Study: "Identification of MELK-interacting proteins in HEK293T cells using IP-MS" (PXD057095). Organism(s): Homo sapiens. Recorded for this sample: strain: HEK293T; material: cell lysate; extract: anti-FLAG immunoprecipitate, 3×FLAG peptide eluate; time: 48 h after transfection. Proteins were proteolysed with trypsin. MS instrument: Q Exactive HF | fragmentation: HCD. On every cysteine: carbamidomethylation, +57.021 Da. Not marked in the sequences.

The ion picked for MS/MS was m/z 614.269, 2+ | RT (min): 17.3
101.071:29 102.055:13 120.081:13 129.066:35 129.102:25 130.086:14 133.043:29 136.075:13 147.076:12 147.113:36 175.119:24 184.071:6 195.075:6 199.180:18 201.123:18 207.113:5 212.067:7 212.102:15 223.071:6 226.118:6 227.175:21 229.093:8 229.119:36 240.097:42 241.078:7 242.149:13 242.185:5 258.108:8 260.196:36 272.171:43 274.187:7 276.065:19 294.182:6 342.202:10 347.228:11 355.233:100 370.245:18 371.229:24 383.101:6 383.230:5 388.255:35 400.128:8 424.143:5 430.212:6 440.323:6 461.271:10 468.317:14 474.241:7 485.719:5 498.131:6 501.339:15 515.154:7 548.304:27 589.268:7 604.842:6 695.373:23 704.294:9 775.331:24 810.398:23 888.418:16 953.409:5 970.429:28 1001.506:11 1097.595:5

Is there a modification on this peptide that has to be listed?
No, none.

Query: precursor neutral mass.
That works out to 1226.523 Da: (m/z − 1.00728) × 2.

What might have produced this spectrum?
#1 EQCDFSNSLK	secure, 99%

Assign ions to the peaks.
101.071,immonium Q
102.055,a1+
120.081,immonium F
129.102,y1-H2O+
130.086,y1-NH3+
133.043,immonium C(cam)
147.113,y1+
240.097,b2-H2O+
242.185,y2-H2O+
258.108,b2+
260.196,y2+
347.228,y3+
400.128,b3-H2O+
461.271,y4+
485.719,y8++
515.154,b4-H2O+
548.304,y5+
695.373,y6+
810.398,y7+
953.409,y8-NH3+
970.429,y8+

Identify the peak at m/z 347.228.
It is y3+ at m/z 347.228: the last 3 residues (SLK), charge 1+.

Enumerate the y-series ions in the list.
y1, y2, y3, y4, y5, y6, y7 and y8.

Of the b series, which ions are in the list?
b2.